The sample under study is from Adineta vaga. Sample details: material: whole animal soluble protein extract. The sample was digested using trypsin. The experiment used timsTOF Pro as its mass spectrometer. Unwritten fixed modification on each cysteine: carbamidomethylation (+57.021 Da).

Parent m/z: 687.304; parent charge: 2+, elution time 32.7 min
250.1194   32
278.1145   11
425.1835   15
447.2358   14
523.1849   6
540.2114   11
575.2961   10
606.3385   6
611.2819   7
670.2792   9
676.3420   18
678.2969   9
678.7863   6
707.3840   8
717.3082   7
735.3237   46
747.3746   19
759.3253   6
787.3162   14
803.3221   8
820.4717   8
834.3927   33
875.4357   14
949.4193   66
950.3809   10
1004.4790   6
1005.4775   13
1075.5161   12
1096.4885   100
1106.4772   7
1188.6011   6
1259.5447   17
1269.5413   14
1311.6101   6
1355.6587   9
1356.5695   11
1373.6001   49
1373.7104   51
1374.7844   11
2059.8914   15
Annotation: 447.2358 [y3] | 575.2961 [y4] | 735.3237 [y5] | 834.3927 [y6] | 949.4193 [y7] | 1096.4885 [y8] | 1259.5447 [y9] | 278.1145 [b2] | 425.1835 [b3] | 540.2114 [b4] | 523.1849 [b4-17] | 250.1194 [a2] | 678.2969 [prec-18^2] | 678.7863 [prec-17^2] | 1373.6001 [prec]
Potential peptides: {"NYFDVCQHYK": 0.99}
Backbone bonds with an ion: 7 of 9; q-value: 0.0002; Observed mass: 1372.593 Da; Order not shown by the fragments: H8-K10